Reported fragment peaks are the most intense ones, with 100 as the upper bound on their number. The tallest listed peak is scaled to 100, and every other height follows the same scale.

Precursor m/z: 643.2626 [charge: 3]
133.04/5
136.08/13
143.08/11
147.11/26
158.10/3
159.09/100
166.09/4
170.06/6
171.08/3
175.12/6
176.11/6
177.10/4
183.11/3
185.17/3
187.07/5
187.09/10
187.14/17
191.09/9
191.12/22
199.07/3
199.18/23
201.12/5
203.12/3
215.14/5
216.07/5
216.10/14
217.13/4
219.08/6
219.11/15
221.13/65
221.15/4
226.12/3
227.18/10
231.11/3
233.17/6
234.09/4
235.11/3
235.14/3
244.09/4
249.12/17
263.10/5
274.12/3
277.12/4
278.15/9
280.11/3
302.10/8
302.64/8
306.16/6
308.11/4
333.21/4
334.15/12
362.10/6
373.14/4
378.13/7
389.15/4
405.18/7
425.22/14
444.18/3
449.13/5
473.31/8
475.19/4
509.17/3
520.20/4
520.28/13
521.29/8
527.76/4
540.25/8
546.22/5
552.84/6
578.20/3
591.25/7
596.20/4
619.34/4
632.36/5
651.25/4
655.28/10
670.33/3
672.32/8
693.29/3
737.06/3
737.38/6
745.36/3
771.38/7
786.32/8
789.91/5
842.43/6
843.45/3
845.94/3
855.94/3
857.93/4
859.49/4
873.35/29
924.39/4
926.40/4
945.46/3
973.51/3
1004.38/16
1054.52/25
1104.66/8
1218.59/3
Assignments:
y1 +K	147.11
y2 +M	278.15
y3 +F	425.22
y4 +D	540.25
y5 +D	655.28
y6 +M	786.32
y7 +S	873.35
y8 +M	1004.38
b2 +FA	219.11
b4 +AD	405.18
b6 +GE	591.25
b8 +FW	924.39
a2	191.12
int(ADG)	244.09
int(DGE)	302.10
int(MDD)	362.10
int(ADGE)	373.14
int(DDF)	378.13
int(MDDF)	509.17
imm. W	159.09
Best hit: FAADGEFWMSMDDFMK (confidence 99%)
Molecular formula: C87H118N18O26S3
Monoisotopic mass: 1926.7627 Da
Precursor mass error: +1.7 ppm
Share of listed intensity explained: 36%
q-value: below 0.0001
Protein's organism: Echinococcus multilocularis
Precursor neutral mass: 1926.766 Da
Order not fixed by the main ion series: F1-A2, A3-D4, G5-E6, F7-W8

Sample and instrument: Material from Echinococcus multilocularis was analysed. Sample conditions: material: metacestode vesicle tissue; method: nanoLC C18, Q Exactive, data-dependent label-free. Proteolytic enzyme: trypsin. The fragmentation method was HCD.